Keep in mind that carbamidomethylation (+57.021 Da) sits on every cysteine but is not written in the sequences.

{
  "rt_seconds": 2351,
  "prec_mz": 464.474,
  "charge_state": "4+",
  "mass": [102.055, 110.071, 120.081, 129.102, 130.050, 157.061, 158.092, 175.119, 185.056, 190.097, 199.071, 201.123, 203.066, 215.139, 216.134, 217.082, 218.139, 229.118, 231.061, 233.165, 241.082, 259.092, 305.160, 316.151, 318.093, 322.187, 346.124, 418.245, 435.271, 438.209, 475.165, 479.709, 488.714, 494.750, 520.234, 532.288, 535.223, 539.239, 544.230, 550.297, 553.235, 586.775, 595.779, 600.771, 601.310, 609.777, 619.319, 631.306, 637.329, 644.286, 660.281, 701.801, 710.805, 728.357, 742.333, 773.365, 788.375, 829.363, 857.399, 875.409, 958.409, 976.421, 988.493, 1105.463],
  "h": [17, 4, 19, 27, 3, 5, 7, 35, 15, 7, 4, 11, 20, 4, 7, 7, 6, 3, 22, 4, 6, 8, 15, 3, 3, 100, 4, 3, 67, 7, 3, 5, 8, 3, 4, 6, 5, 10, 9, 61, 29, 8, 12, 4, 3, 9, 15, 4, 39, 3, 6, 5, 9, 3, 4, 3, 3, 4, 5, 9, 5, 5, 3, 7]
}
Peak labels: 175.119 (y1) | 322.187 (y2) | 435.271 (y3) | 218.139 (y3++) | 550.297 (y4) | 637.329 (y5) | 231.061 (b2) | 318.093 (b3) | 631.306 (b6) | 976.421 (b9) | 488.714 (b9++) | 1105.463 (b10) | 553.235 (b10++) | 609.777 (b11++) | 710.805 (b13++) | 158.092 (y1-NH3) | 305.160 (y2-NH3) | 418.245 (y3-NH3) | 532.288 (y4-H2O) | 619.319 (y5-H2O) | 829.363 (b8-H2O) | 958.409 (b9-H2O) | 479.709 (b9-H2O++) | 544.230 (b10-H2O++) | 600.771 (b11-H2O++) | 644.286 (b12-H2O++) | 701.801 (b13-H2O++) | 203.066 (a2) | 199.071 (SE-H2O internal) | 201.123 (LS internal) | 216.134 (SK internal) | 217.082 (SE internal) | 229.118 (DL internal) | 241.082 (EE-H2O internal) | 259.092 (EE internal) | 316.151 (LSD internal) | 346.124 (SEE internal) | 475.165 (SEEE internal) | 102.055 (immonium E) | 120.081 (immonium F)
Best match: DDSKGKSEEELSDLFR
Est. probability: 99%
Formula: C77H123N21O32; Theoretical neutral mass: 1853.8643 Da; Intensity explained: 79%; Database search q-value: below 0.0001; Source protein: Troponin C, slow skeletal and cardiac muscles (TNNC1, P63316); Precursor neutral mass: 1853.867 Da; Order taken from the database: K4-K6, S7-E9

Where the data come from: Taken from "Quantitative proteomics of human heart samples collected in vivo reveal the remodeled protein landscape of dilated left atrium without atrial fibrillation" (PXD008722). Source species: Homo sapiens. Sample conditions: material: right atrium biopsy; clinical group: mitral valve regurgitation; fraction: 5. Proteolysis: trypsin. Fragmentation was carried out by HCD, with Q Exactive as the instrument.